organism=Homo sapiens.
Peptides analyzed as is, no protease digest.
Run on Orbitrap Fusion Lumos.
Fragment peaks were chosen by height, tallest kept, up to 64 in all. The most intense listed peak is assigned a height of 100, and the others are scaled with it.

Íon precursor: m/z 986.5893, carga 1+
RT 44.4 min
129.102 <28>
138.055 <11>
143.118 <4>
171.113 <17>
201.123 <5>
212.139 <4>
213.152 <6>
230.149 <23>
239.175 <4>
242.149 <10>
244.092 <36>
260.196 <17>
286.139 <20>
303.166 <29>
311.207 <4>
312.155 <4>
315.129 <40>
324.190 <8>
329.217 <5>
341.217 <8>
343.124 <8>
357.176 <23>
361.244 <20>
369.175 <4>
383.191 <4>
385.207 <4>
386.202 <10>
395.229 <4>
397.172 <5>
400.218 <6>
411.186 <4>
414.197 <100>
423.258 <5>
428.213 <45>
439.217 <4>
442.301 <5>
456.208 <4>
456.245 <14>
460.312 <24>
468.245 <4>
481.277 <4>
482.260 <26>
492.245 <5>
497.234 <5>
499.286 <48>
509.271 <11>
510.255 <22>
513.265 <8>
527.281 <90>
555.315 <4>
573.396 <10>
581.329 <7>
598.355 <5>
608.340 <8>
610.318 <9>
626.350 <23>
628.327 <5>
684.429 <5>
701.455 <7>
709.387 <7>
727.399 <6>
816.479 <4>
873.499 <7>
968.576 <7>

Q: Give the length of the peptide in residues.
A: 9 residues in total.

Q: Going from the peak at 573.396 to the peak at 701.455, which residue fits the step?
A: gap=128.059; residue=glutamine (Q); residue mass=128.059

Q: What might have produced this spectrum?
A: VADQIVTKL
Assignment confidence: 99%

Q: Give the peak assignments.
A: a2 143.12 | b2 171.11 | int. VT 201.12 | int. TK-H2O 212.14 | int. TK 230.15 | int. QI 242.15 | int. DQ 244.09 | y2 260.20 | b3 286.14 | int. VTK-H2O 311.21 | int. ADQ 315.13 | int. VTK 329.22 | int. QIV 341.22 | int. DQI 357.18 | y3 361.24 | a4 386.20 | b4-NH3 397.17 | b4 414.20 | int. ADQI 428.21 | y4-H2O 442.30 | int. DQIV 456.25 | y4 460.31 | a5 499.29 | b5-H2O 509.27 | b5-NH3 510.26 | b5 527.28 | y5 573.40 | a6 598.36 | b6-H2O 608.34 | b6 626.35 | y6-NH3 684.43 | y6 701.46 | b7-H2O 709.39 | b7 727.40 | y7 816.48 | precursor-H2O 968.58

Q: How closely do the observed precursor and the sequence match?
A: That is an error of +1.2 ppm, since the calculated m/z is 986.5881.

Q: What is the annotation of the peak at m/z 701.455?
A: Identity of m/z 701.455: y6 - the last 6 residues (QIVTKL), charge 1+.

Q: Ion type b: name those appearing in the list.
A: b2, b3, b4, b5, b6 and b7.